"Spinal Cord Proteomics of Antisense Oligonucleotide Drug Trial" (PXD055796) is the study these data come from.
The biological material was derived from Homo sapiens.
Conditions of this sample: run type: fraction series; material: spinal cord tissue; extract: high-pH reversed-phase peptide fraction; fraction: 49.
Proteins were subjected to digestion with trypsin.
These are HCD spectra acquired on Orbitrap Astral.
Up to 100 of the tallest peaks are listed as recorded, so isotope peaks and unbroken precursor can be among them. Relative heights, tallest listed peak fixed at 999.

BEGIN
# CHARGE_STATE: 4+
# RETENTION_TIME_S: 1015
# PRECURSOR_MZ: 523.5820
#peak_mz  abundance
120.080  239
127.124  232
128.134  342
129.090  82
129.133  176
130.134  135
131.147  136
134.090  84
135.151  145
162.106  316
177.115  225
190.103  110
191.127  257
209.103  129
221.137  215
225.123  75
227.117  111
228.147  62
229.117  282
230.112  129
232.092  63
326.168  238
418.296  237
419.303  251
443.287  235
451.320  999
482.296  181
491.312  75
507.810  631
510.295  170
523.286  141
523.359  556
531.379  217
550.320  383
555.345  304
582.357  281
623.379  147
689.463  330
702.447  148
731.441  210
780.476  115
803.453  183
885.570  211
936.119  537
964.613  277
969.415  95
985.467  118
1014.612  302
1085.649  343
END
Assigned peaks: [(451.320, "y1 +K(tmtpro)"), (582.357, "y2 +M"), (964.613, "y6"), (418.296, "b1 +(tmtpro)-I"), (531.379, "b2 +L"), (885.570, "b6"), (1014.612, "b7 +E"), (326.168, "internal PVE"), (127.124, "tag reporter"), (128.134, "tag reporter"), (129.133, "tag reporter"), (130.134, "tag reporter"), (131.147, "tag reporter"), (135.151, "tag reporter")]
First choice: (tmtpro)-ILASPVELALVVMK(tmtpro) (prob. 0.99)
Theoretical neutral mass: 2090.3034 Da; Precursor mass error: -2.2 ppm; Bonds covered: 7 of 13; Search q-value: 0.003; Protein: UDP-glucose:glycoprotein glucosyltransferase 1 (UGGT1, Q9NYU2); Measured neutral mass: 2090.299 Da; Residues the ladder does not order: A3-V6, A9-V12